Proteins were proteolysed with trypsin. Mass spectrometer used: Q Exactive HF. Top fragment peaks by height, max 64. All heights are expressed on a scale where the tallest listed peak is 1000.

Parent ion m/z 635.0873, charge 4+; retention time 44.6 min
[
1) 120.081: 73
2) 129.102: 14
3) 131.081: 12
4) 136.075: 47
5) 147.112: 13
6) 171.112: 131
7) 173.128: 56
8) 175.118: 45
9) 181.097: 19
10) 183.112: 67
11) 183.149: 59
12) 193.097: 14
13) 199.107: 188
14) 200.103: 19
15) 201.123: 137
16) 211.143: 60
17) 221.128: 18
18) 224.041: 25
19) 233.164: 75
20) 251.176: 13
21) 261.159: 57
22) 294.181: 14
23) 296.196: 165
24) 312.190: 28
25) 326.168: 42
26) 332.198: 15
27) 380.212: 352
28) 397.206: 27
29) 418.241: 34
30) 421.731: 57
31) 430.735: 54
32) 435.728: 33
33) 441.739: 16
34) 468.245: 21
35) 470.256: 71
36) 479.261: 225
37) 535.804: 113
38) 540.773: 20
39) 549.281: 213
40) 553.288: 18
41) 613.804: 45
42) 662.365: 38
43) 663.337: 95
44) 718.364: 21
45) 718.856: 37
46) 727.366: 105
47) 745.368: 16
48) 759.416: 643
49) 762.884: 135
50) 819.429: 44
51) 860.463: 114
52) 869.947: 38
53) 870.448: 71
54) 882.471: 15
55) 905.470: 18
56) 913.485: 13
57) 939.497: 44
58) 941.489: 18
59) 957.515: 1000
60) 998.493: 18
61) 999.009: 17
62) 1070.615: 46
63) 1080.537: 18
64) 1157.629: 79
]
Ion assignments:
* 175.118 = y1+
* 553.288 = y5+
* 549.281 = y9++
* 613.804 = y10++
* 663.337 = y11++
* 727.366 = y12++
* 762.884 = y13++
* 819.429 = y14++
* 869.947 = y15++
* 905.470 = y16++
* 998.493 = y18++
* 261.159 = b2+
* 332.198 = b3+
* 1080.537 = y9-NH3+
* 540.773 = y9-NH3++
* 718.364 = y12-H2O++
* 718.856 = y12-NH3++
* 882.471 = b9-H2O+
* 233.164 = a2+
* 326.168 = internal-PLD
* 397.206 = internal-APLD
* 468.245 = internal-PLDAA
* 120.081 = immonium F
* 136.075 = immonium Y
* 870.448 = y15++ isotope
First choice: LFAPLDAATLAQVEPQYRPSHGR, 99%
Modified residues: none
Chemical formula: C114H177N33O33
Monoisotopic mass: 2536.3187 Da
Mass error: +0.6 ppm
Intensity explained: 25%
Bond coverage: 13 of 22
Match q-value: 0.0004
Observed mass: 2536.320 Da
Order taken from the database: L1-F2, P4-L5, D6-A7, P15-R18, P19-G22
Probable co-eluting peptide: ISLPTPIMSGVR/2 at m/z 635.86, with b2+ 201.123, y4+ 418.241, y6+ 662.365, y7+ 759.416, y8+ 860.463, y9+ 957.515, y11+ 1157.629